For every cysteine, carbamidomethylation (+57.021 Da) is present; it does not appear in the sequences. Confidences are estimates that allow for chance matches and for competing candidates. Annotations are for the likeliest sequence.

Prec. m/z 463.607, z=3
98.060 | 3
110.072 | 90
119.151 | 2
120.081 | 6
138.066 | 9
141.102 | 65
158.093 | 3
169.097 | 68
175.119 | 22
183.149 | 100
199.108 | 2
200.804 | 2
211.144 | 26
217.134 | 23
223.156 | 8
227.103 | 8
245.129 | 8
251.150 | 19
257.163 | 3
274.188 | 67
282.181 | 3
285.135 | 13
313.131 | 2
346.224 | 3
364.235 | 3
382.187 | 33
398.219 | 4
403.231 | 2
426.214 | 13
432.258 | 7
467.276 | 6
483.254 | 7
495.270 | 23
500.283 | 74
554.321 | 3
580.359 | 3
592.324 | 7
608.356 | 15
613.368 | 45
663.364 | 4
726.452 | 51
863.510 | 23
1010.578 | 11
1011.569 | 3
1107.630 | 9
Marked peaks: 183.149: internal PI-CO | 110.072: H immonium | 500.283: y4 | 169.097: b2 | 274.188: y2 | 141.102: a2 | 726.452: y6 | 613.368: y5 | 382.187: internal PFH | 211.144: internal PI | 863.510: y7 | 217.134: internal PF-CO | 495.270: internal IPFH | 175.119: y1 | 251.150: internal HL | 608.356: internal PFHLL | 285.135: internal FH | 1010.578: y8 | 1107.630: y9 | 223.156: internal HL-CO | 227.103: internal PE | 245.129: internal PF | 592.324: internal PIPFH | 483.254: y4-NH3 | 432.258: y7^2 | 120.081: F immonium | 398.219: internal FHL | 663.364: b6 | 364.235: internal HLL | 158.093: y1-NH3 | 282.181: b3 | 257.163: y2-NH3 | 554.321: y9^2 | 403.231: y3 | 199.108: internal PE-CO
Sequences that fit: {"APIPFHLLPEVR": "99%"}
Modifications: none
Theoretical neutral mass: 1387.7976 Da
Share of listed intensity explained: 95%
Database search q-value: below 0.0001
Residues whose order the peaks leave open: A1-P2

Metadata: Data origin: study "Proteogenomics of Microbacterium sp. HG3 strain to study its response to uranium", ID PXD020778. organism=Microbacterium sp. Sample details: strain: HG3. Protease: trypsin. The data come from Q Exactive HF.